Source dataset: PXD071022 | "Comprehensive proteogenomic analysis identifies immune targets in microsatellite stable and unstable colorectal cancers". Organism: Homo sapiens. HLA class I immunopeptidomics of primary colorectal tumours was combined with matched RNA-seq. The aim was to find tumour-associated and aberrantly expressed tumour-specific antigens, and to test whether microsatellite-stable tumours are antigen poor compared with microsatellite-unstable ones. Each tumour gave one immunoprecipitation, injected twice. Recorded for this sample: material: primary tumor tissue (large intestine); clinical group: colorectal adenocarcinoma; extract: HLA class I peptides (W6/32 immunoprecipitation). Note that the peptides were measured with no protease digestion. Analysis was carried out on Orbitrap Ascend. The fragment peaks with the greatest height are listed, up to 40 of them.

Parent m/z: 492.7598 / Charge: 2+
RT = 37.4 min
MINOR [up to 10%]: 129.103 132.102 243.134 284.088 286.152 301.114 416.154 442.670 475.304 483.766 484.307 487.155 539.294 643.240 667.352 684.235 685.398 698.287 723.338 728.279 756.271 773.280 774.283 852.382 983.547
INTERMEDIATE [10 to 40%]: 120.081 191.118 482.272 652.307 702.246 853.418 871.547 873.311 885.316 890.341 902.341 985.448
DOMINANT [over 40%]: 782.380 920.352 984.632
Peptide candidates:
1) REPVGQDAL, secure, 99%
PTMs: none
Elemental formula: C41H69N13O15
Error: +1.5 ppm
Explained intensity: 23%
Cleavages seen: 6 of 8
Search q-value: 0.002
Protein: Neurogenic locus notch homolog protein 3 (NOTCH3, Q9UM47)
Taxon: Homo sapiens
Measured neutral mass: 983.505 Da
Fragment matches: y1 at 132.102; b2 at 286.152; internal GQD at 301.114; b4 at 482.272; b5 at 539.294; b6 at 667.352; b7 at 782.380; b8 at 853.418